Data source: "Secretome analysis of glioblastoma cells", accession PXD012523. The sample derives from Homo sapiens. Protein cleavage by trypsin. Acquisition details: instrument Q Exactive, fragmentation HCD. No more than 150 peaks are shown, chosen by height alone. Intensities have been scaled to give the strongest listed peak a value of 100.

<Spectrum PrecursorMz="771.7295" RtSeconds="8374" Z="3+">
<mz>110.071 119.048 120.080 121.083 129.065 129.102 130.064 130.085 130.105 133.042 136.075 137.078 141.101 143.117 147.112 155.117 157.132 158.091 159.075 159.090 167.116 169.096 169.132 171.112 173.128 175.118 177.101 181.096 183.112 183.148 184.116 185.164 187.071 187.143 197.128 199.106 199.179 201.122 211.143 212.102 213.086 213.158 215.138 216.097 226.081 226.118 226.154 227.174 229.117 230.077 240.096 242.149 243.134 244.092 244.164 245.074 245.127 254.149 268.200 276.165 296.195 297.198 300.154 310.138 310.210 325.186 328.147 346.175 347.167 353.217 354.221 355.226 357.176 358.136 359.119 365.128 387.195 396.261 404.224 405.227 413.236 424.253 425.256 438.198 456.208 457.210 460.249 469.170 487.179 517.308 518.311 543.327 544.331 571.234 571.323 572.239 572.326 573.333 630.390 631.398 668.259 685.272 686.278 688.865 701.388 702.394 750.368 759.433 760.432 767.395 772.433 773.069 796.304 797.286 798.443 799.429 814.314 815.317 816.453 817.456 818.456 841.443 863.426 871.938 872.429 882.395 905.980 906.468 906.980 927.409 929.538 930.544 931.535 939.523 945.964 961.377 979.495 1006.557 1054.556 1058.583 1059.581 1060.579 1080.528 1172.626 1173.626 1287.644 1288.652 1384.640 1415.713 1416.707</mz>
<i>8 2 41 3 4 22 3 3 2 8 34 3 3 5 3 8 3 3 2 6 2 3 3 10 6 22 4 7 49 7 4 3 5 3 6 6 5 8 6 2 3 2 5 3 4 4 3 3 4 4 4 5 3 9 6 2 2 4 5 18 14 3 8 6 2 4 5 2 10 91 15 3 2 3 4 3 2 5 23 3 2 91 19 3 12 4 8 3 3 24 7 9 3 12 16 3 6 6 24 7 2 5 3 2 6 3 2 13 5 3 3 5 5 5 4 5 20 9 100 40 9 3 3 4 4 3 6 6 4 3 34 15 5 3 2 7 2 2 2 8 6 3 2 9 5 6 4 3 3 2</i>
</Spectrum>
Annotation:
* 175.118 = y(1)
* 276.165 = y(2)
* 404.224 = y(3)
* 517.308 = y(4)
* 630.390 = y(5)
* 759.433 = y(6)
* 816.453 = y(7)
* 929.538 = y(8)
* 1058.583 = y(9)
* 1172.626 = y(10)
* 1287.644 = y(11)
* 1415.713 = y(12)
* 183.112 = b(2)
* 296.195 = b(3)
* 353.217 = b(4)
* 424.253 = b(5)
* 571.323 = b(6)
* 1384.640 = b(13)
* 158.091 = y(1)-NH3
* 387.195 = y(3)-NH3
* 798.443 = y(7)-H2O
* 799.429 = y(7)-NH3
* 155.117 = a(2)
* 268.200 = a(3)
* 396.261 = a(5)
* 543.327 = a(6)
* 129.065 = int(GA)
* 143.117 = int(GI-CO)
* 159.075 = int(GE-CO)
* 171.112 = int(GI)
* 181.096 = int(PT-H2O)
* 187.071 = int(GE)
* 199.106 = int(PT)
* 199.179 = int(LL-CO)
* 215.138 = int(EI-CO)
* 216.097 = int(QD-CO)
* 227.174 = int(LL)
* 230.077 = int(DN)
* 242.149 = int(LQ)
* 243.134 = int(EI)
* 244.092 = int(QD)
* 245.127 = int(FP)
* 300.154 = int(EIG)
* 310.138 = int(PTE-H2O)
* 328.147 = int(PTE)
* 346.175 = int(FPT)
* 357.176 = int(NEI)
* 358.136 = int(QDN)
* 359.119 = int(DNE)
* 413.236 = int(IGEL)
* 456.208 = int(PTEQ)
* 487.179 = int(EQDN)
* 571.234 = int(PTEQD)
* 685.272 = int(PTEQDN)
* 120.080 = Imm-F
* 121.083 = Imm-F isotope
* 184.116 = b(2) isotope
* 297.198 = b(3) isotope
* 354.221 = b(4) isotope
* 355.226 = b(4) 2nd isotope
* 405.227 = y(3) isotope
* 425.256 = b(5) isotope
* 457.210 = int(PTEQ) isotope
* 518.311 = y(4) isotope
* 544.331 = a(6) isotope
* 572.239 = int(PTEQD) isotope
* 572.326 = b(6) isotope
* 631.398 = y(5) isotope
* 686.278 = int(PTEQDN) isotope
* 760.432 = y(6) isotope
* 817.456 = y(7) isotope
* 818.456 = y(7) 2nd isotope
* 930.544 = y(8) isotope
* 1059.581 = y(9) isotope
* 1060.579 = y(9) 2nd isotope
* 1173.626 = y(10) isotope
* 1288.652 = y(11) isotope
* 1416.707 = y(12) isotope
Peptide call: [+26.0157]-VGIGAFPTEQDNEIGELLQTR (prob. 90%)
PTMs: an acetaldehyde adduct on the N-terminus
Error: +0.8 ppm
Intensity explained: 72%
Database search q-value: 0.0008
From protein: Adenylosuccinate synthetase isozyme 2 (ADSS2, P30520)
Species: Homo sapiens
Neutral mass: 2312.167 Da